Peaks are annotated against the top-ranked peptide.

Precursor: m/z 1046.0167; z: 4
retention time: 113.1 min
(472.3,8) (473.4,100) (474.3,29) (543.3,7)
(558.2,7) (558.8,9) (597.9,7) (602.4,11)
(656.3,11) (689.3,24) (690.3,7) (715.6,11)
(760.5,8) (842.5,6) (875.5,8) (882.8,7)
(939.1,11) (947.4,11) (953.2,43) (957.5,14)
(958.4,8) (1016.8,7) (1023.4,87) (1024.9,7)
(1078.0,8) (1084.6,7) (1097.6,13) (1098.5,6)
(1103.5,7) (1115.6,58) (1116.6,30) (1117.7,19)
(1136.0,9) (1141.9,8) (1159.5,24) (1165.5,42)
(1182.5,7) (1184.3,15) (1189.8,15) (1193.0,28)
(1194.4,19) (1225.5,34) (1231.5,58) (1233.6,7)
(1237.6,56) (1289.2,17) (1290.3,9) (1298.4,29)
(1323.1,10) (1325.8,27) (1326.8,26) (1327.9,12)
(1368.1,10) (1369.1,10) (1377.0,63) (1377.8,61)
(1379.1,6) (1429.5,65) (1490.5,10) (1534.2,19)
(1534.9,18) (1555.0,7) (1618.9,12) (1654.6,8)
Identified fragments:
y2	473.4
y12	1429.5
b21^2	1377.0
b9	1115.6
y31^3	1237.6
y22^3	953.2
b9 iso1	1116.6
y2 iso1	474.3
b11	1325.8
b11 iso1	1326.8
y4	689.3
y24^2	1534.2
b7	957.5
b9-H2O	1097.6
b4	656.3
y3	602.4
y12^2	715.6
y20^2	1323.1
y6	875.5
b7 iso1	958.4
b2	472.3
y5	760.5
b3	543.3
y4 iso1	690.3
b9-H2O iso1	1098.5
b6	842.5
Suggested sequence: (+229.16)-EIALGEDGTPLPDPEEEEEDK(+229.16)PEEGAADASEPK(+229.16)
Confidence: probable
Calculated monoisotopic mass: 4180.0316 Da | Error: +1.5 ppm | Matched intensity: 50% | Cleavages seen: 14 of 32 | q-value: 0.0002 | Protein: Radial spoke head protein 9 homolog (PAPYR_6266, A0ABQ8UFW8) | Position in protein: 125-157 | Observed mass: 4180.038 Da | Order taken from the database: E1-I2, G5-E6, G8-T9, P10-L11, P12-D13, P14-K21, P22-A27, P32-K33

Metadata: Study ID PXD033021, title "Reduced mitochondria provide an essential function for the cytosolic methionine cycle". The material is from Paratrimastix pyriformis. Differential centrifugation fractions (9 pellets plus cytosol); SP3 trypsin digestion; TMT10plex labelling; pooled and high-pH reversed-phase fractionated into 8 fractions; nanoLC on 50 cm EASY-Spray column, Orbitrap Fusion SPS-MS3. The sample was digested using trypsin. How were the spectra acquired? On Orbitrap Fusion, using CID. Fragment m/z values are accurate only to about 0.5.